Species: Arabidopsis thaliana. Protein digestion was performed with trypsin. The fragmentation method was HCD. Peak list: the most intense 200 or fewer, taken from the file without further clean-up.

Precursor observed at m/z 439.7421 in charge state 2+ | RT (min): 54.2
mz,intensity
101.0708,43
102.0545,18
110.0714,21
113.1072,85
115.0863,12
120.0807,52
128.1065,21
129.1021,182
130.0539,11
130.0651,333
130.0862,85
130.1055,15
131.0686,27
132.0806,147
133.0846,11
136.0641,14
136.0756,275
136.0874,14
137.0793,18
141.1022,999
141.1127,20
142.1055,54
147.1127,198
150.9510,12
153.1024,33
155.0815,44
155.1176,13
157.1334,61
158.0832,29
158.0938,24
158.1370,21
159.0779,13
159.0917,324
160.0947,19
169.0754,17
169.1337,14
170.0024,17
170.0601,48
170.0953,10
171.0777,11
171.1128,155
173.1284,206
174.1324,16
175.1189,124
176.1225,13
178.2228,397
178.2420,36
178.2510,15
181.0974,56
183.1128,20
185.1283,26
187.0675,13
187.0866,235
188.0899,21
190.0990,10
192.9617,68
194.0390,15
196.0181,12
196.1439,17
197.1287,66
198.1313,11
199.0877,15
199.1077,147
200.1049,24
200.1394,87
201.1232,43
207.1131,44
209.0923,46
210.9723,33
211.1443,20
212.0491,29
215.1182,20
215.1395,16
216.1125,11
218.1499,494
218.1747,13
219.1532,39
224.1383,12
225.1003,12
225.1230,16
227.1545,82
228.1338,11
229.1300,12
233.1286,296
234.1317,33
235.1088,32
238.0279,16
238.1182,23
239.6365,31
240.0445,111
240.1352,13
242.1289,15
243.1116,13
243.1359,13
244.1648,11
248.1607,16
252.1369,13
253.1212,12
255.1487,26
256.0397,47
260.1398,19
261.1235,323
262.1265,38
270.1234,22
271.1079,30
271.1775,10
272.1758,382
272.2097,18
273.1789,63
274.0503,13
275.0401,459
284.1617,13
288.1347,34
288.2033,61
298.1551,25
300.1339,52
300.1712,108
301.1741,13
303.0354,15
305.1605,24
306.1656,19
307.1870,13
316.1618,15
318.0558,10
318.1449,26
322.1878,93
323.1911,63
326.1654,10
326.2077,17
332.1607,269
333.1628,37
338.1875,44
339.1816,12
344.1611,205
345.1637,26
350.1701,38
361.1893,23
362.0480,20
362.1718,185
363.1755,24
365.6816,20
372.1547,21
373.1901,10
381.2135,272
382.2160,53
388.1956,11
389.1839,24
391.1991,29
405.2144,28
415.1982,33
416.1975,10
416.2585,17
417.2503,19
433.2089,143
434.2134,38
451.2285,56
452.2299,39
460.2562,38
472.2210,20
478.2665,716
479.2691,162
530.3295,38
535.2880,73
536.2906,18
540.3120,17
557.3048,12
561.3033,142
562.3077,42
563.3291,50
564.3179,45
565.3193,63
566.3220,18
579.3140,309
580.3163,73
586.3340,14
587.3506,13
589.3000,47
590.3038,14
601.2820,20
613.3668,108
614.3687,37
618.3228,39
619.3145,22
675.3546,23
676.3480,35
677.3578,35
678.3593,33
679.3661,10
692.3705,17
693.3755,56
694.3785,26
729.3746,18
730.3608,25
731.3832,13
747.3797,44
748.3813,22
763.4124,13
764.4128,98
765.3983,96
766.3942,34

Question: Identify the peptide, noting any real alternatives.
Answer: LWTPYAK - 99%

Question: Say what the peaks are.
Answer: 147.11 is y1 | 218.15 is y2 | 381.21 is y3 | 478.27 is y4 | 239.64 is y4^2 | 579.31 is y5 | 765.40 is y6 | 300.17 is b2 | 129.10 is y1-H2O | 130.09 is y1-NH3 | 200.14 is y2-H2O | 201.12 is y2-NH3 | 460.26 is y4-H2O | 561.30 is y5-H2O | 747.38 is y6-H2O | 272.18 is a2 | 332.16 is internal PYA | 344.16 is internal TPY-H2O | 362.17 is internal TPY | 433.21 is internal TPYA | 136.08 is immonium Y | 159.09 is immonium W | 137.08 is immonium Y isotope | 160.09 is immonium W isotope | 219.15 is y2 isotope | 273.18 is a2 isotope | 301.17 is b2 isotope | 333.16 is internal PYA isotope | 345.16 is internal TPY-H2O isotope | 363.18 is internal TPY isotope | 382.22 is y3 isotope | 434.21 is internal TPYA isotope | 479.27 is y4 isotope | 562.31 is y5-H2O isotope | 580.32 is y5 isotope | 748.38 is y6-H2O isotope

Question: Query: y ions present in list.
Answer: y1, y2, y3, y4, y5 and y6.

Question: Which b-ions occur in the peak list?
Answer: b2.

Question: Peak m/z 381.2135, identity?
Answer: The peak at m/z 381.2135 comes from y3, that is, the last 3 residues (YAK), charge 1+.

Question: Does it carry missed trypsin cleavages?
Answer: The peptide contains none.